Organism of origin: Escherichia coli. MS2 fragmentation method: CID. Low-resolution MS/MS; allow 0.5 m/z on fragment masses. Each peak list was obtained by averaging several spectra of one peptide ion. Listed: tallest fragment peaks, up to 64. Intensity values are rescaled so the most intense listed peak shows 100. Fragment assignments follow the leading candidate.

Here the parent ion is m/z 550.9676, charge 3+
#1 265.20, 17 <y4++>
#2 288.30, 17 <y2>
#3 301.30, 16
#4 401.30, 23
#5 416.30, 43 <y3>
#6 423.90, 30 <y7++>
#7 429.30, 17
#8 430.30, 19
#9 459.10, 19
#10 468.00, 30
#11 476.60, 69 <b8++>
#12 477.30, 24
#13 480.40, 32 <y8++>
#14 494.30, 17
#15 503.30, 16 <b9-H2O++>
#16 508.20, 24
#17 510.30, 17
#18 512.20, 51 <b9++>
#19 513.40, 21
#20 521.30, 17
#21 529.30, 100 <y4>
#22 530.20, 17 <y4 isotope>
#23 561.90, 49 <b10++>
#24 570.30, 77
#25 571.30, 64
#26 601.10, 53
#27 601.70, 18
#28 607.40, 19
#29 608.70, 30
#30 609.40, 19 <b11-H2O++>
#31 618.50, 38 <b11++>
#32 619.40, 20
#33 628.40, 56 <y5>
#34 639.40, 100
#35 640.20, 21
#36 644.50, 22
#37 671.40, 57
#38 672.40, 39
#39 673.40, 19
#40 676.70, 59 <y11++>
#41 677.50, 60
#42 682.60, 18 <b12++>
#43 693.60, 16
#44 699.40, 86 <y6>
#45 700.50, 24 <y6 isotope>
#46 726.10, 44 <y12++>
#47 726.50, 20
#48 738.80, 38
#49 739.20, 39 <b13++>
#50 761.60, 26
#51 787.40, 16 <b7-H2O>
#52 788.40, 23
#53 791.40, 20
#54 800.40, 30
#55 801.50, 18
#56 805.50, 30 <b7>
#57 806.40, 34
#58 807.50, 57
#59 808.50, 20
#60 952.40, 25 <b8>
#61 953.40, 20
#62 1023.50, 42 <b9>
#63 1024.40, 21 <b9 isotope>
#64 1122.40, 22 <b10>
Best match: LSVYDNLM(ox)AVLQIR
Chance of being right: 99%
Calculated mass: 1649.8811 Da
Explained intensity: 46%
Backbone bonds with an ion: 10 of 13
Protein match: Lipopolysaccharide export system ATP-binding protein LptB (lptB, P0A9V1)
Residues: 93-106
Organism: Escherichia coli
Order not shown by the fragments: L1-S2, Y4-N6